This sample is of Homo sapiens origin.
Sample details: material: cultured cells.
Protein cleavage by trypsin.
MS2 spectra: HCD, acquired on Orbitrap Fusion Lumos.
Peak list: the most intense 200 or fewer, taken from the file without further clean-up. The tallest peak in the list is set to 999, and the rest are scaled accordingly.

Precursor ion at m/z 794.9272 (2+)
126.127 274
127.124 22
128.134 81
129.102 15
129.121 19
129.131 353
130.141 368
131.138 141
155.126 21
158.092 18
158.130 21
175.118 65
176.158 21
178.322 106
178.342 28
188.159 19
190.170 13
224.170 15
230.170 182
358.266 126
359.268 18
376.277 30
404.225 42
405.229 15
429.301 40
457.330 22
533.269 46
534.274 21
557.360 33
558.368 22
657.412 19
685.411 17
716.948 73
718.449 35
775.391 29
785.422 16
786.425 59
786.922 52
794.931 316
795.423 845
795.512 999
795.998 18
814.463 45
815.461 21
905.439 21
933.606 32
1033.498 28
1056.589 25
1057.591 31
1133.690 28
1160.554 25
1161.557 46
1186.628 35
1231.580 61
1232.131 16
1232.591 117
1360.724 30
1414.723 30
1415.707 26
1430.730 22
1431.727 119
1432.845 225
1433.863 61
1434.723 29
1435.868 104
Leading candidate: K[TMT6plex]AQQELEEQTR (0.95)
Formula: C63[13C]4H114N19[15N]O24
Calculated monoisotopic mass: 1587.8419 Da
Share of listed intensity explained: 42%
Backbone bonds with an ion: 8 of 10
Protein's organism: Homo sapiens
Order not shown by the fragments: L6-E7, Q9-T10
Marked peaks: 175.118 -> y1; 404.225 -> y3; 533.269 -> y4; 775.391 -> y6; 1160.554 -> y9; 1231.580 -> y10; 429.301 -> b2; 557.360 -> b3; 685.411 -> b4; 814.463 -> b5; 1056.589 -> b7; 1414.723 -> b10; 158.092 -> y1-NH3; 786.425 -> prec-NH3 2+; 794.931 -> prec 2+; 230.170 -> whole tag; 126.127 -> reporter; 127.124 -> reporter; 128.134 -> reporter; 129.131 -> reporter; 130.141 -> reporter; 131.138 -> reporter; 405.229 -> y3 M+1; 534.274 -> y4 M+1; 558.368 -> b3 M+1; 786.922 -> prec-NH3 2+ M+1; 815.461 -> b5 M+1; 1057.591 -> b7 M+1